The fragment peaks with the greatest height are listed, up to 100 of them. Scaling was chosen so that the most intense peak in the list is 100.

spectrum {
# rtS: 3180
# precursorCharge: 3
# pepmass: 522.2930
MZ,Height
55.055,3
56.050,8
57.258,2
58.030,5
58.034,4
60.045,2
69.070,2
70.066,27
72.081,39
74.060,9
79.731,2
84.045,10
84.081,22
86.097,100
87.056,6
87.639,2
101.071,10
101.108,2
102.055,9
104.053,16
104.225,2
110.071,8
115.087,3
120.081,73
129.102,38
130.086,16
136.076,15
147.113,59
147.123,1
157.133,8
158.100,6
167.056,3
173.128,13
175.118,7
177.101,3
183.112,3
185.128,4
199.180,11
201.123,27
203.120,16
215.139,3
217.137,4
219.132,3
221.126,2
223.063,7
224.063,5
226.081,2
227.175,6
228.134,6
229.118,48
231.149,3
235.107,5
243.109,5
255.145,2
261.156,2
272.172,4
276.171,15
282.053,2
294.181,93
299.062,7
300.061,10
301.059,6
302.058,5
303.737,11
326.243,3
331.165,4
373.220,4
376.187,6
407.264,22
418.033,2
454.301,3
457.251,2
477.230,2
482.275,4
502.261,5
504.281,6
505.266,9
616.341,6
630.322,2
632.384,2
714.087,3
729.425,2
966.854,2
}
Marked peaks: 175.118: y1 +R; 272.172: y2 +P; 373.220: y3 +T; 502.261: y4 +E; 630.322: y5 +Q; 227.175: b2 +LL; 326.243: b3 +V; 454.301: b4 +Q; 255.145: y2-NH3; 199.180: a2; 70.066: P immonium; 72.081: V immonium; 74.060: T immonium; 84.045: E-H2O immonium; 86.097: L/I immonium; 101.071: Q immonium; 102.055: E immonium
Assignment: LLVQPALAEQETPR (high, 95%)
Modified residues: none
Elemental formula: C69H117N19O22
Precursor mass error: -3.1 ppm
Matched intensity: 27%
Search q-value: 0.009
Protein match: ATP-dependent helicase/DNAse subunit B (AddB) (R53137_KAKDMLNK_00460, A0ABN9YMS3)
Location: 664-677
Precursor neutral mass: 1563.857 Da

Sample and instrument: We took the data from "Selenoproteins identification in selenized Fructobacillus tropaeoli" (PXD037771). Sample source (organism): Fructobacillus tropaeoli. Sample details: strain: CRL 2034; material: cell-free extract; medium: MRSf; time: 24 h growth; extract: size-exclusion chromatography selenium peak fraction, trypsin digest. Digestion was done with trypsin. The instrument in this experiment was Q Exactive HF; ions were fragmented by HCD.